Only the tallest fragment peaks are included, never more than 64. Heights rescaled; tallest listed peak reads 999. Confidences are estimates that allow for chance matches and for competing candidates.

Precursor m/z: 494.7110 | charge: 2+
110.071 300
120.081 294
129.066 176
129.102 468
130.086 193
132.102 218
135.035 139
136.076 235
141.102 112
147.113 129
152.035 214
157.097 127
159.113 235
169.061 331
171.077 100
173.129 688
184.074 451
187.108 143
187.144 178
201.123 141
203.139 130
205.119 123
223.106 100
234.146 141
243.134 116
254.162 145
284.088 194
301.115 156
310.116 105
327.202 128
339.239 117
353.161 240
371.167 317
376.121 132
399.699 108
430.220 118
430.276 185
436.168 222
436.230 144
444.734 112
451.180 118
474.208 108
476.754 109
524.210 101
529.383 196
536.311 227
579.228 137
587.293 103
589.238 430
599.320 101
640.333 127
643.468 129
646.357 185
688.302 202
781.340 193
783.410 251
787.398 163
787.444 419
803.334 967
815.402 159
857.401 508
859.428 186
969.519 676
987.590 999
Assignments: 474.208 y4 | 589.238 y5 +D | 688.302 y6 +V | 803.334 y7 +D | 301.115 b3 +GQD | 169.061 b2-NH3 | 284.088 b3-NH3 | 310.116 internal DGH | 110.071 immonium H | 120.081 immonium F
Interpretation: GQDVDGHNF 99%
PTMs: none
Theoretical neutral mass: 987.4046 Da
Precursor error: +2.9 ppm
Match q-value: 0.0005
Protein match: CMP-N-acetylneuraminate-beta-galactosamide-alpha-2,3-sialyltransferase 2 (ST3GAL2, Q16842)
Taxon: Homo sapiens
Residues whose order the peaks leave open: G1-Q2, G6-F9

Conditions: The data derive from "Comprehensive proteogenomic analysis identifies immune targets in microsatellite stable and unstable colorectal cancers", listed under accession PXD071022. The sample is from Homo sapiens. Conditions of this sample: material: primary tumor tissue (colon); clinical group: gastrointestinal stromal tumor; extract: HLA class I peptides (W6/32 immunoprecipitation). No protease step here; the peptides were measured undigested. Mass spectrometer used: Orbitrap Ascend.